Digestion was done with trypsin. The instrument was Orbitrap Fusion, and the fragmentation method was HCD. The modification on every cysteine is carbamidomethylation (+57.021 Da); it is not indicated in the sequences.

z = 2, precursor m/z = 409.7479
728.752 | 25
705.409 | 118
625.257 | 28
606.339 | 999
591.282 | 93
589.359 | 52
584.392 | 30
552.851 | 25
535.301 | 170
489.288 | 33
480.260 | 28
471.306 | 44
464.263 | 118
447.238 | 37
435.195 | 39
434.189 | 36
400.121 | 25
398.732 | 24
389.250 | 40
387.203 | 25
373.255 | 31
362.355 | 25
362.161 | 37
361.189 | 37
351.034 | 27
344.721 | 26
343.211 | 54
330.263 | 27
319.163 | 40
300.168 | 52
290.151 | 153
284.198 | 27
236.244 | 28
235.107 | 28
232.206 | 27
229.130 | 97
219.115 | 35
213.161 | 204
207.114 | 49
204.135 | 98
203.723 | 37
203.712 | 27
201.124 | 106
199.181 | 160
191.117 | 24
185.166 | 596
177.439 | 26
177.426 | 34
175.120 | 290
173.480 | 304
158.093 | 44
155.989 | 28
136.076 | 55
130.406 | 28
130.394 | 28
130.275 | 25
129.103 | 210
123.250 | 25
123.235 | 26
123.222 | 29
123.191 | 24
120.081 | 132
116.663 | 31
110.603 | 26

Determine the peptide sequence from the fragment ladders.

The uncharged mass of the precursor at m/z 409.7479 (2+) is 817.481 Da.

y series read C-terminus first; origin at water plus a proton (19.018):
y1 175.120: +156.102 = R
y(n) 464.263: +289.143 = a gap, left open
y(n) 535.301: +71.038 = A
y(n) 606.339: +71.038 = A
y(n) 705.409: +99.070 = V
Between the last y ion and the whole peptide (MH+): 113.08 = L/I

b series, read from the N-terminus, beginning at a proton (1.007):
b2 213.161: +212.154 = a gap that fits L/I + V (order open)
b3 284.198: +71.037 = A

So far the sequence reads LVAA(289.143 Da)R, with masses in place of the unread parts. Leu and Ile weigh the same, so both are written L.

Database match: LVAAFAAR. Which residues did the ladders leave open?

289.143 Da is FAA, whose residues add up to 289.143.
Peptide mass: 817.481 Da (calculated).

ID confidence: firm, 99%
Labelled peaks: 120.081 [F immonium], 158.093 [y(1)-NH3], 175.120 [y(1)], 185.166 [a(2)], 191.117 [int AF-CO], 213.161 [b(2)], 219.115 [int AF], 229.130 [y(2)-NH3], 284.198 [b(3)], 290.151 [int AAF], 300.168 [y(3)-NH3], 361.189 [int AAFA], 447.238 [y(4)-NH3], 464.263 [y(4)], 535.301 [y(5)], 606.339 [y(6)], 705.409 [y(7)]